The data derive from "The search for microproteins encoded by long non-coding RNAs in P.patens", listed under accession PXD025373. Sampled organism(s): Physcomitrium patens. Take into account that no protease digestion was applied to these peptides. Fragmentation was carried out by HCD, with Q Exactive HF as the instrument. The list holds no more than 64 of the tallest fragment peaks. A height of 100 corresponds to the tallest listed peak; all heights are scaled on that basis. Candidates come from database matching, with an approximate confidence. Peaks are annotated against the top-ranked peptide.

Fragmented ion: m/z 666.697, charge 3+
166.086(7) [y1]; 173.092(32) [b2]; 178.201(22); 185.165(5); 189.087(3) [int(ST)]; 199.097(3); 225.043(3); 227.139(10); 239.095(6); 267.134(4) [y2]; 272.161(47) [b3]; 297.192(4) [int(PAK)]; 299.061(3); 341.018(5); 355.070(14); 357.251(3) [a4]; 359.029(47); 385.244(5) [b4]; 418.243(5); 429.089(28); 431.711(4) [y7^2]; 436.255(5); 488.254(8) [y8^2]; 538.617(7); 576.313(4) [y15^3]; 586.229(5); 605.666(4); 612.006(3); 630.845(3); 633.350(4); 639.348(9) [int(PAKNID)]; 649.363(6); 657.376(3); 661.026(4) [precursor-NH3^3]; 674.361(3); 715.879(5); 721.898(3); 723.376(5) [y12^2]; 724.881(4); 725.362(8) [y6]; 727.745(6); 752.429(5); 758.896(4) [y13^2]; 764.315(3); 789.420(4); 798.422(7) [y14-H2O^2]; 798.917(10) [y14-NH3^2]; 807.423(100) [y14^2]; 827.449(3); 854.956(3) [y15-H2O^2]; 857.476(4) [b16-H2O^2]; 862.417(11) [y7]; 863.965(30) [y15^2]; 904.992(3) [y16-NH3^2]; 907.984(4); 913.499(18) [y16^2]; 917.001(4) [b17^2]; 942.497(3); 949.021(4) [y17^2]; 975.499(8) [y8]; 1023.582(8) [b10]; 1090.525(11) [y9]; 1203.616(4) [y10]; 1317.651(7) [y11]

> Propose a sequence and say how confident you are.
1. TAVLPAKNIDLHRSQSTF - 0.99